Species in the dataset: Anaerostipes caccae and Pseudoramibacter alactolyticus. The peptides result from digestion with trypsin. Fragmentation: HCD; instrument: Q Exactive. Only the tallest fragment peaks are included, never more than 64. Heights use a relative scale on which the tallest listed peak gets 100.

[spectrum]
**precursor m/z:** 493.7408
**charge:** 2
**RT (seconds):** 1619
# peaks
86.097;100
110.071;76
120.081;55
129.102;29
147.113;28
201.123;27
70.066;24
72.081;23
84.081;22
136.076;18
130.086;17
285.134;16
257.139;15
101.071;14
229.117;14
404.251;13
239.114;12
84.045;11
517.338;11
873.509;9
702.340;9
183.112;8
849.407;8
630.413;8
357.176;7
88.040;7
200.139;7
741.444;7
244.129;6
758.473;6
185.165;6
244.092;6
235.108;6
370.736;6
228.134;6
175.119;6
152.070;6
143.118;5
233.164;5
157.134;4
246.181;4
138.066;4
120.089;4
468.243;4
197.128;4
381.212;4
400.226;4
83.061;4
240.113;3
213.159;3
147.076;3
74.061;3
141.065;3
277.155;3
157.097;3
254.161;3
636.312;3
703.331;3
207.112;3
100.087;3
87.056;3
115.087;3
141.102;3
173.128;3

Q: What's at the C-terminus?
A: It is lysine (K).

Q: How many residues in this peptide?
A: 8 amino acid residues.

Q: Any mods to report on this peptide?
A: Nope.

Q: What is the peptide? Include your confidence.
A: HFSFSSFK
Reliability: very high

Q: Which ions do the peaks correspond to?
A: 110.071 [imm(H)], 120.081 [imm(F)], 129.102 [y1-H2O], 147.113 [y1], 84.081 [imm(K-NH3)], 130.086 [y1-NH3], 285.134 [b2], 257.139 [a2], 702.340 [y6], 849.407 [y7], 468.243 [y4], 381.212 [y3], 277.155 [y2-NH3]

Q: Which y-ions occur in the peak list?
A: y1, y3, y4, y6 and y7.

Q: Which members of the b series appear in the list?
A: b2.